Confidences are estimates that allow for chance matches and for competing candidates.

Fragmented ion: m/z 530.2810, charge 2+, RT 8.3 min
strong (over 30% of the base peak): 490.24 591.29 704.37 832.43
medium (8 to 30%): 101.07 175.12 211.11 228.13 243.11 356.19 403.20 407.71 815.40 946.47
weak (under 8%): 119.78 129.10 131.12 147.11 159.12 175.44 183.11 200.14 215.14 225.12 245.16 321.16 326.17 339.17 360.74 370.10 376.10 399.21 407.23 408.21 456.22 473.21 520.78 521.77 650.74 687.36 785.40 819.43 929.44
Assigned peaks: 101.07 = Q immonium, 175.12 = y1+, 200.14 = a2+, 211.11 = b2-NH3+, 215.14 = internal LT, 228.13 = b2+, 243.11 = internal NQ, 339.17 = b3-NH3+, 356.19 = b3+, 403.20 = y3+, 407.71 = y7-H2O++, 408.21 = y7-NH3++, 473.21 = y4-NH3+, 490.24 = y4+, 521.77 = p-NH3++, 591.29 = y5+, 704.37 = y6+, 815.40 = y7-NH3+, 832.43 = y7+, 929.44 = y8-NH3+, 946.47 = y8+
Likeliest peptide: LNQLTSNNR (prob. 99%)
PTMs: none | Elemental formula: C42H74N16O16 | Theoretical neutral mass: 1058.5469 Da | Matched intensity: 84% | Bonds covered: 7 of 8 | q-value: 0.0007 | From protein: Membrane protein (CD630_14710, Q18BZ0) | Protein positions: 351-359 | Species: Clostridioides difficile

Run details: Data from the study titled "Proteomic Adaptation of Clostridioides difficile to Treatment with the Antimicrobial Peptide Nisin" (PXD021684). The sample material stems from Clostridioides difficile 630. Sonication lysis, membrane enrichment by ultracentrifugation with high-salt/carbonate washes, cytosolic supernatant; SDS-PAGE, lanes cut into slices, in-gel trypsin digestion; nanoLC C18 80 min gradient; cytosol on LTQ Orbitrap XL top5, membrane on Q Exactive top10. Digestion of the proteins employed trypsin. The method of fragmentation was HCD.